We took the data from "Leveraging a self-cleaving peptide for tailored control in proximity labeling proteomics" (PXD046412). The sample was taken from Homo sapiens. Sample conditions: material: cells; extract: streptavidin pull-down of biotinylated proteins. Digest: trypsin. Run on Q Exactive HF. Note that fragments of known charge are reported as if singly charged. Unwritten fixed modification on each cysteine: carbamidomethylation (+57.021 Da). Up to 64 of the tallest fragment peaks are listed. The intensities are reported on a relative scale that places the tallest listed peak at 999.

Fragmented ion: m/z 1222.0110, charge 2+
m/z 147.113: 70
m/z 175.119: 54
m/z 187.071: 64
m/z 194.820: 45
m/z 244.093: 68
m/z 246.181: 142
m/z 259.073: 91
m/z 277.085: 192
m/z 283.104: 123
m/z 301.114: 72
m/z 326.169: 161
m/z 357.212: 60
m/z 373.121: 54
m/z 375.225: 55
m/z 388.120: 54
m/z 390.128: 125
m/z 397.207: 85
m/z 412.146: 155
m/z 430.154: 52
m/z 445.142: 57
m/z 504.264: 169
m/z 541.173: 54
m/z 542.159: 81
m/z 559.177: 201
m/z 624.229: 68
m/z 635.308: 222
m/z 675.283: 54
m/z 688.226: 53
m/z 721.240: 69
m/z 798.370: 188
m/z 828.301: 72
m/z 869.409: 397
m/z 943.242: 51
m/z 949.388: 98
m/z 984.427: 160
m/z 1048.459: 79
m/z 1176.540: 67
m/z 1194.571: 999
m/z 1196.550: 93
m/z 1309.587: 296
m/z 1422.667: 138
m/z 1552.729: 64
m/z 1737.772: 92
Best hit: EGNEM(+15.99)EGEELDPLDAYMEEVK (confident, 99%)
Modified residues: oxidation on M5
Monoisotopic mass: 2442.0091 Da
Error: -0.7 ppm
Matched intensity: 80%
Protein: Probable ATP-dependent RNA helicase DDX46 (DDX46, Q7L014)
Protein positions: 216-236
Taxon: Homo sapiens
Measured neutral mass: 2442.007 Da
Residues the ladder does not order: E1-G2, M5-E6, G7-E9, P12-L13
Peak assignments: 147.113 -> y1, 187.071 -> b2, 244.093 -> NE internal, 246.181 -> y2, 259.073 -> EM(+15.99)-H2O internal, 277.085 -> EM(+15.99) internal, 283.104 -> b3-H2O, 301.114 -> b3, 326.169 -> LDP internal, 357.212 -> y3-H2O, 375.225 -> y3, 397.207 -> PLDA internal, 412.146 -> b4-H2O, 430.154 -> b4, 504.264 -> y4, 559.177 -> b5-H2O, 635.308 -> y5, 688.226 -> b6-H2O, 798.370 -> y6, 828.301 -> b8-CH4SO, 869.409 -> y7, 984.427 -> y8, 1176.540 -> y10-H2O, 1194.571 -> y10, 1309.587 -> y11, 1422.667 -> y12, 1737.772 -> y15